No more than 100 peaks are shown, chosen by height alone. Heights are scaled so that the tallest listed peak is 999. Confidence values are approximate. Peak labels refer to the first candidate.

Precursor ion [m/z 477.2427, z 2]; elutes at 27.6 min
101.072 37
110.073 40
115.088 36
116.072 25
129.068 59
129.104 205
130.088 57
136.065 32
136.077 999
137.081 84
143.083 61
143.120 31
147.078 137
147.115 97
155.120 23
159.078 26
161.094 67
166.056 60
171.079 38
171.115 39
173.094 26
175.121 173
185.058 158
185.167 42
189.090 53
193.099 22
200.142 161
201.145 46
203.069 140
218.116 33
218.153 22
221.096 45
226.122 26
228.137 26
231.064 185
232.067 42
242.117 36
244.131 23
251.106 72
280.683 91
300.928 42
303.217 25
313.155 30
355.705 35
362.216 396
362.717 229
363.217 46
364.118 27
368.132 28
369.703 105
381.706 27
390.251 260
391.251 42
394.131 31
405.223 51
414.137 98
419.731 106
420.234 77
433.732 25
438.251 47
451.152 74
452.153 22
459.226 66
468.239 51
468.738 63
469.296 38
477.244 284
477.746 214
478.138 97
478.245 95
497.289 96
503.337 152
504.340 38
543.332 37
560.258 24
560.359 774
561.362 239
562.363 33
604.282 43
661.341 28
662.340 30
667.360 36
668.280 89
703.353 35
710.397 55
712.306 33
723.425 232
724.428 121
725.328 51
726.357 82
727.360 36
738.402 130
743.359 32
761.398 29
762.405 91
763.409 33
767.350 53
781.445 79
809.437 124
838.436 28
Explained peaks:
ion	m/z
y1 +R	175.121
y2 +K	303.217
y3 +S	390.251
y4 +L	503.337
y5 +G	560.359
y5++	280.683
y6 +Y	723.425
y6++	362.216
y7++ +D	419.731
b2 +DD	231.064
b3 +Y	394.131
b4 +G	451.152
y5-NH3	543.332
a2	203.069
precursor-H2O++	468.239
precursor++	477.244
int(GL-CO)	143.120
int(GL)	171.115
int(YG-CO)	193.099
int(YG)	221.096
imm(Y)	136.077
imm(Y) iso1	137.081
b2 iso1	232.067
y6++ iso1	362.717
y6++ iso2	363.217
y3 iso1	391.251
y7++ iso1	420.234
b4 iso1	452.153
precursor++ iso1	477.746
precursor++ iso2	478.245
y4 iso1	504.340
y5 iso1	561.362
y5 iso2	562.363
y6 iso1	724.428
Call: DDYGLSKR
Estimated probability: 99%
Other possibilities: none
Molecular formula: C40H64N12O15
Bonds covered: 7 of 7
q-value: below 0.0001
Protein's organism: Leuconostoc gelidum
Order taken from the database: none

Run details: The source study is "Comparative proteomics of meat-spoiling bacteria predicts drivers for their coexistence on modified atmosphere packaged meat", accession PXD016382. Experimental condition: material: bacterial cells; medium: meat simulation medium; time: exponential growth phase. Protease: trypsin. Spectra were acquired by HCD fragmentation; the instrument was Q Exactive HF-X.